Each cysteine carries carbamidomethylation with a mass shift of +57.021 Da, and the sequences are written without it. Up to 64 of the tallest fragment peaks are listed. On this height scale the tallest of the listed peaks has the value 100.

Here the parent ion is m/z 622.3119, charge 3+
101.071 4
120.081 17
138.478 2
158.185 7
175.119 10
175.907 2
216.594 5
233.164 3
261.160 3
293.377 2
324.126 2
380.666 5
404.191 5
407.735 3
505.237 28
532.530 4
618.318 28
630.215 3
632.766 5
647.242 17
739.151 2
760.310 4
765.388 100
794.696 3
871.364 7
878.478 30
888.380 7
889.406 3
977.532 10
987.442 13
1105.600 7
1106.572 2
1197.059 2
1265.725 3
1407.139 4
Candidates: {"MSADNQLQVIFITNDR": "confident"}
Mods: none; Matched intensity: 83%; Taxon: Homo sapiens; Precursor neutral mass: 1863.914 Da; Order not shown by the fragments: M1-Q6, N14-D15
Peak assignments: y1+ 175.119, y3+ 404.191, y4+ 505.237, y5+ 618.318, y6+ 765.388, y7+ 878.478, y8+ 977.532, y9+ 1105.600, b6+ 647.242, b8+ 888.380, b9+ 987.442, b6-NH3+ 630.215, b8-NH3+ 871.364, int IF-CO 233.164, int IF 261.160, Imm-Q 101.071, Imm-F 120.081

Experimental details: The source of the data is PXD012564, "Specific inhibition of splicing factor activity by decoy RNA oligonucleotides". Sample source (organism): Homo sapiens. Recorded for this sample: strain: HEK293; material: nuclear extract; extract: biotinylated RNA oligonucleotide pull-down. Protease for the digest: trypsin. Data were collected on Q Exactive. The software merged each recognised isotope cluster into one peak at charge 1.